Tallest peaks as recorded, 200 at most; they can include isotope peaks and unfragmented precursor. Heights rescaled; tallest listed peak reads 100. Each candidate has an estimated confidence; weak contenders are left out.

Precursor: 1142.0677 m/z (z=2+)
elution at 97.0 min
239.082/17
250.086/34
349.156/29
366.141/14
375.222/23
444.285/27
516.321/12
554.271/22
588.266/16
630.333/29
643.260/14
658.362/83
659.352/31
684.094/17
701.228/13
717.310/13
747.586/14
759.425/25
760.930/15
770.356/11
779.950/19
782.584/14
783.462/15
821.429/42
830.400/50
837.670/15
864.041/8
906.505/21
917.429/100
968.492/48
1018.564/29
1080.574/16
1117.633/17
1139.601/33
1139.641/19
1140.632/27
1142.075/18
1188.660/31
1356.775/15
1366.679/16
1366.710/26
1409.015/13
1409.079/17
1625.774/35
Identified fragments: 250.086 (y2 +AC(+57.02)), 349.156 (y3 +V), 658.362 (y6 +PLV), 821.429 (y7 +Y), 1366.710 (y12), 717.310 (b6), 830.400 (b7 +L), 917.429 (b8 +S), 1625.774 (b14), 1142.075 (p^2)
Peptide: EVVEEMLSPFTSLYPLVVAC(+57.02)
Confidence: strong
Modifications: carbamidomethylation on C20; Chemical formula: C104H163N21O32S2; Matched intensity: 39%; Bond coverage: 7 of 19; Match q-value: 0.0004; Specificity: one end was not made by the enzyme; Order taken from the database: E1-M6, P9-L13, P15-V17, A19-C20

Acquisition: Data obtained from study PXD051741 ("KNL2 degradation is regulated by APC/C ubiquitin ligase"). The specimen is from Arabidopsis thaliana. Sample conditions: extract: IgG bead affinity purification, in-gel tryptic digest. The digesting enzyme was trypsin. Which instrument? maXis.